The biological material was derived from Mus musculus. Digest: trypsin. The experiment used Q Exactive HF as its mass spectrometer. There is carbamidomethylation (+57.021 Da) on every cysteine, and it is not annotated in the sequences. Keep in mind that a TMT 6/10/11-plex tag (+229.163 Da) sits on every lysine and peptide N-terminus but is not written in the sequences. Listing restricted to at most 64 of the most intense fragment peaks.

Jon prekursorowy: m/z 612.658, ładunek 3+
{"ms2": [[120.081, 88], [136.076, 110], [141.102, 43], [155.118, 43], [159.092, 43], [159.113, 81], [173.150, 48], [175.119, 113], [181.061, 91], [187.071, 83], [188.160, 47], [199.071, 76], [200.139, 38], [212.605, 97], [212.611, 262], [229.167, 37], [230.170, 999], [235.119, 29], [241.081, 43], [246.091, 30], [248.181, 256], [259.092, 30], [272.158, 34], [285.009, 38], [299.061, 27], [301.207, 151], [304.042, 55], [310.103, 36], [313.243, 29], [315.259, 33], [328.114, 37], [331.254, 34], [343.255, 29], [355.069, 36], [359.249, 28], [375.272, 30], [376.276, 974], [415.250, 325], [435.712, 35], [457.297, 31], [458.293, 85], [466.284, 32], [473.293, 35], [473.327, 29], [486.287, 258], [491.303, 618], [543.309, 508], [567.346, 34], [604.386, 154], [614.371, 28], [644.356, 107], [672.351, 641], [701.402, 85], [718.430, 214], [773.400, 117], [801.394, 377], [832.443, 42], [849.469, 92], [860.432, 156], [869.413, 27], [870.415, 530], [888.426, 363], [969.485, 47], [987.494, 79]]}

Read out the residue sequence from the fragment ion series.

Precursor neutral mass is 1834.952 Da (m/z 612.658, charge state 3+).

The y-ion series, read from the C-terminus, with a start of 19.018 (water plus a proton):
y1 376.276: +357.258 = K(+229.16)
y2 491.303: +115.027 = D
y3 604.386: +113.083 = L/I
y4 718.430: +114.044 = N
y5 849.469: +131.039 = M
End of the y ladder to MH+: 986.49 = a stretch of undetermined residues

b series, N-terminal residue first, counted from a proton (1.007):
b1 301.207: +300.200 = A with the terminal +229.16
b2 415.250: +114.043 = N
b3 486.287: +71.037 = A
b4 543.309: +57.022 = G
b5 672.351: +129.042 = E
b6 801.394: +129.043 = E
b7 888.426: +87.032 = S
b8 987.494: +99.068 = V

With a calculated mass of 1834.950 Da, ANAGEESVMNLDK is the matched peptide. Caveat: nothing in these steps tells L from I.

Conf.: near certain
Matched peaks: 230.170 is cleaved tag | 376.276 is y1 | 672.351 is b5 | 491.303 is y2 | 870.415 is b7-H2O | 543.309 is b4 | 801.394 is b6 | 888.426 is b7 | 415.250 is b2 | 486.287 is b3 | 718.430 is y4 | 860.432 is a7 | 604.386 is y3 | 301.207 is b1 | 773.400 is a6 | 644.356 is a5 | 849.469 is y5 | 458.293 is a3 | 701.402 is y4-NH3 | 187.071 is internal-GE | 987.494 is b8 | 969.485 is b8-H2O | 241.081 is internal-EE-H2O | 832.443 is y5-NH3 | 473.293 is y2-H2O | 246.091 is internal-MN | 259.092 is internal-EE | 359.249 is y1-NH3